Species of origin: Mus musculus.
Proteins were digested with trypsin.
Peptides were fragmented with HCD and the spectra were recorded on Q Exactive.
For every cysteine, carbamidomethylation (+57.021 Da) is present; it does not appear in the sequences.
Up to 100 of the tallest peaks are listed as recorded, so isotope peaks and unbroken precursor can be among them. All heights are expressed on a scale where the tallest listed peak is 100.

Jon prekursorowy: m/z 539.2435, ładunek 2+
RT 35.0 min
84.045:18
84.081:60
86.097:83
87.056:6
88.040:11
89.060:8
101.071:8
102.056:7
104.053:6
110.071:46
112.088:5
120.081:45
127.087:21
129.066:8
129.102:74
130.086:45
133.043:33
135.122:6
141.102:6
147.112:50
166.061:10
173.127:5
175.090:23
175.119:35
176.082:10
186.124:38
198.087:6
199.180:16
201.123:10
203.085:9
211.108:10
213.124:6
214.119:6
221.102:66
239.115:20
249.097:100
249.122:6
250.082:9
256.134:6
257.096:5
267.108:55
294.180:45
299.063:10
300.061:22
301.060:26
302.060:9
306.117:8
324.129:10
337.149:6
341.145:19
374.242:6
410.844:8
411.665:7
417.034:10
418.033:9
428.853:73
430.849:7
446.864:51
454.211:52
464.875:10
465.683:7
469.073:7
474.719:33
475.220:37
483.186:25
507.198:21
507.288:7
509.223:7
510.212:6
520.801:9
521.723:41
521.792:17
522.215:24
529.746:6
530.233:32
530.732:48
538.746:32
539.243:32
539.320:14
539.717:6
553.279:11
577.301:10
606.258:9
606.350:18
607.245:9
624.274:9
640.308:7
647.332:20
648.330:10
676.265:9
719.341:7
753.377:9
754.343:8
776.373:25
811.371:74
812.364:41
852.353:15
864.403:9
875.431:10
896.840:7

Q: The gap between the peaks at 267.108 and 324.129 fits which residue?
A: The spacing of 57.021 matches glycine (G), whose residue mass is 57.021.

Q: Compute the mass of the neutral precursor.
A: 1076.472 Da; that is (m/z − 1.00728) times 2.

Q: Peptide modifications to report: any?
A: Nope.

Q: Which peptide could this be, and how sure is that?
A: EHGNSVCFK (firm, 99%)

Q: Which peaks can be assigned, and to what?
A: {"84.045": "immonium E-18", "84.081": "immonium K-17", "87.056": "immonium N", "102.056": "a1", "110.071": "immonium H", "120.081": "immonium F", "129.102": "y1-18", "130.086": "y1-17", "133.043": "immonium C(cam)", "147.112": "y1", "239.115": "a2", "249.097": "b2-18", "267.108": "b2", "294.180": "y2", "306.117": "b3-18", "324.129": "b3", "454.211": "y3", "474.719": "y8^2+", "475.220": "y8^2+ iso1", "507.198": "b5-18", "530.233": "precursor-18^2+", "530.732": "precursor-17^2+", "539.243": "precursor^2+", "553.279": "y4", "606.258": "b6-18", "607.245": "b6-17", "624.274": "b6", "640.308": "y5", "811.371": "y7"}

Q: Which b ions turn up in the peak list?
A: b2, b3 and b6.

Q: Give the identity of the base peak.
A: For m/z 249.097, the assignment is b2-18: the first 2 residues (EH), charge 1+ after loss of water.

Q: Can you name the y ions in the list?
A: y1, y2, y3, y4, y5, y7 and y8.

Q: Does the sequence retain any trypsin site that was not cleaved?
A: It has none.